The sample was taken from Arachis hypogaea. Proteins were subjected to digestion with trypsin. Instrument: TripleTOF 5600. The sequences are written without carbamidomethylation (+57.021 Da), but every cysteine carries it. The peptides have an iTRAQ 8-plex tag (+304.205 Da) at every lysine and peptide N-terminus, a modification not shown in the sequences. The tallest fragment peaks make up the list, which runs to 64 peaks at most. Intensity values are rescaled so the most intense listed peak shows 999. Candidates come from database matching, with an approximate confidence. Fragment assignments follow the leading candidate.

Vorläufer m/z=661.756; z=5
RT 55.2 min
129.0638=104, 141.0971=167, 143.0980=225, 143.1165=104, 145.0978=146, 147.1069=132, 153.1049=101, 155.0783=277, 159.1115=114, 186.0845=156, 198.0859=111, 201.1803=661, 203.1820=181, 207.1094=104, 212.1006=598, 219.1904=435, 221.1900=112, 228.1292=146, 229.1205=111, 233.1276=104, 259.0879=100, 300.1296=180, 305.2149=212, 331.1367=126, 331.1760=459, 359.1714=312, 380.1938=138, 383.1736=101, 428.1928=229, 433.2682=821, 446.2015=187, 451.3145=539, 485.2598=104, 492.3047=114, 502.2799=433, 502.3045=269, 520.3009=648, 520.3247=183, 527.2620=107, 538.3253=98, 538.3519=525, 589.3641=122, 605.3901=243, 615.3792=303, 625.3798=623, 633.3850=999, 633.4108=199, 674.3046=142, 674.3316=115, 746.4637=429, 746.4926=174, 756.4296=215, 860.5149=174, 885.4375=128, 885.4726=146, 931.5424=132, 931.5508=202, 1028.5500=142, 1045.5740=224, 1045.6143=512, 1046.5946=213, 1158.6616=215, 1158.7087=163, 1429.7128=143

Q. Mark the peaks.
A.
- 633.3850: b3+
- 433.2682: b1+
- 520.3009: b2+
- 625.3798: y3+
- 212.1006: internal PGG
- 451.3145: y1+
- 538.3519: y2+
- 1045.6143: b8+
- 746.4637: b4+
- 359.1714: internal PGGF
- 615.3792: b3-H2O+
- 605.3901: a3+
- 756.4296: y4+
- 1158.6616: b9+
- 931.5508: b6+
- 446.2015: internal PGGFS
- 300.1296: internal NAGG
- 860.5149: b5+
- 885.4726: y5+
- 1429.7128: y11+
- 1028.5500: b8-NH3+
- 492.3047: a2+
- 129.0638: internal AG

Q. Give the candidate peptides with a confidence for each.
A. QSLINAGGIIEQSFLPGGFSVEMSSK
P(correct): 0.99